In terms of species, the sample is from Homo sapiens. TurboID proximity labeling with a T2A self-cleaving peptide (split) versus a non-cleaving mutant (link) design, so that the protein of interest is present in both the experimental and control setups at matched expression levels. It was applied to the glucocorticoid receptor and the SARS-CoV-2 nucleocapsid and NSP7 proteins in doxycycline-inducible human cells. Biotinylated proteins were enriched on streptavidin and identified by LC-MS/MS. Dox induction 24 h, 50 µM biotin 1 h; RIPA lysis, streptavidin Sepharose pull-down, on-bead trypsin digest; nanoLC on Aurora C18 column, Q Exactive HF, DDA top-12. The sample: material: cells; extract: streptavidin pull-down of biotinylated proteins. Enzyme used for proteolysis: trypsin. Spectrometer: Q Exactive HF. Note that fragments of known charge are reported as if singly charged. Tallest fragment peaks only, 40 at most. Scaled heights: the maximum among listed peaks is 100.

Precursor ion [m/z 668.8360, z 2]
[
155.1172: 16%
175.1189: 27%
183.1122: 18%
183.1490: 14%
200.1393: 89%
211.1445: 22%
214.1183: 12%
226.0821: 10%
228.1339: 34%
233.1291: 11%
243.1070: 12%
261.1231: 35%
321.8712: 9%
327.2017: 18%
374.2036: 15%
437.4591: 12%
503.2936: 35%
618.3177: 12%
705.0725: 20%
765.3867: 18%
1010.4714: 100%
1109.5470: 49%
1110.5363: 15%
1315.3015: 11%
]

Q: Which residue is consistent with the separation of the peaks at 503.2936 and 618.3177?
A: The residue mass of aspartate (D) is 115.0269, which matches the gap of 115.0241.

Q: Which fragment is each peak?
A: {"y1 +R": 175.1189, "y4 +TVQ": 503.2936, "y5 +D": 618.3177, "y6 +F": 765.3867, "y9 +GGM": 1010.4714, "y10 +V": 1109.5470, "b2 +NL": 228.1339, "b3 +V": 327.2017, "a2": 200.1393, "int(VGG)": 214.1183}

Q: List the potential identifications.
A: {"NLVGGMFDTVQR": "very high"}

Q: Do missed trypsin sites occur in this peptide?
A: Missed cleavages: none.

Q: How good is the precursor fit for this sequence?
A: That is an error of -2.3 ppm, since the calculated m/z is 668.8375.

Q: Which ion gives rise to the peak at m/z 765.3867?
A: m/z 765.3867 represents y6, namely the last 6 residues (FDTVQR), charge 1+.

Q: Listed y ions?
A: y1, y4, y5, y6, y9 and y10.